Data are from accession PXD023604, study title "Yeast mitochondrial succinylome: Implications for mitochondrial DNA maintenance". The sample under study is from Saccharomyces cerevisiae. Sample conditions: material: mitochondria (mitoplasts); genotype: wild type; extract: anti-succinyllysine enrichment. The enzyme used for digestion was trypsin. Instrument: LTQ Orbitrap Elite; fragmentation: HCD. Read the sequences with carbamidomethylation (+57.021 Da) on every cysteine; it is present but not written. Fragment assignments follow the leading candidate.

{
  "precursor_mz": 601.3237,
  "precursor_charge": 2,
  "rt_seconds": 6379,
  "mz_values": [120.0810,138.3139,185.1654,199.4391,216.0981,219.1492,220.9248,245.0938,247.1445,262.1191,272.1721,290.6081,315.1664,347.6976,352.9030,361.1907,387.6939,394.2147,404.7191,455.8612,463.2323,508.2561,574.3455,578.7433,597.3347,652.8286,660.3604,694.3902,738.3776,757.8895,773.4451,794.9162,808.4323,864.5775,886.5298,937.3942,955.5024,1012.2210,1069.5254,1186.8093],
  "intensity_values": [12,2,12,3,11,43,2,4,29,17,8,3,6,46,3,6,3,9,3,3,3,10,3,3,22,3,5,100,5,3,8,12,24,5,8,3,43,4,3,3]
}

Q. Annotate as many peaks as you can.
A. y2 272.1721, y4 597.3347, y5 694.3902, y5 2+ 347.6976, y6 808.4323, y6 2+ 404.7191, y7 955.5024, b2 247.1445, b3 394.2147, b4 508.2561, a2 219.1492, internal FN 262.1191, internal VFN 361.1907, imm F 120.0810

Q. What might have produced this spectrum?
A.
#1 FVFNPPK(+100.02)PR: 99%

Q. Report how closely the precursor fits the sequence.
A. +3.1 ppm, based on a calculated m/z of 601.3218.

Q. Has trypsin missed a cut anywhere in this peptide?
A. No missed cleavages.